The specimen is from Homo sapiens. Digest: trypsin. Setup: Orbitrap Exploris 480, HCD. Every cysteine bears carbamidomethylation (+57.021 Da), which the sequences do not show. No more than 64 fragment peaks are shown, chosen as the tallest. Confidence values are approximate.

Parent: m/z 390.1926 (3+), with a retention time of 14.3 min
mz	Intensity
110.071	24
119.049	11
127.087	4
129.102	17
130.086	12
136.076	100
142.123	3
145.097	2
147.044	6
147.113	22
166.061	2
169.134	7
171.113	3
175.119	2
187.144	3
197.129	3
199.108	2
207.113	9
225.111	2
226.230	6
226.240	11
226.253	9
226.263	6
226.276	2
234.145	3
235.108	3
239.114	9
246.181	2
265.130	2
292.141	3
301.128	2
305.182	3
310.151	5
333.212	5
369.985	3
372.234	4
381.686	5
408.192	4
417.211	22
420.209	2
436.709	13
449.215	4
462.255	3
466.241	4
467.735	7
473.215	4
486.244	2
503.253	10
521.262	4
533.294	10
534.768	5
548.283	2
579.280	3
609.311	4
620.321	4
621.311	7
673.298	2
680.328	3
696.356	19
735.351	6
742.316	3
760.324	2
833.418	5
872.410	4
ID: YATHYAESVK 0.99
Molecular formula: C53H77N13O17; Calculated monoisotopic mass: 1167.5560 Da; Matched intensity: 61%; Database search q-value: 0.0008; Stretches of unproven order: none
Labelled peaks: imm H (110.071), y1-H2O (129.102), y1-NH3 (130.086), imm Y (136.076), y1 (147.113), a2 (207.113), b2 (235.108), internal TH (239.114), y2 (246.181), internal ATH-H2O (292.141), internal HY (301.128), internal ATH (310.151), y3 (333.212), y7 2+ (417.211), y4 (462.255), y8 2+ (467.735), b4 (473.215), y9 2+ (503.253), y5 (533.294), y6 (696.356), y7 (833.418)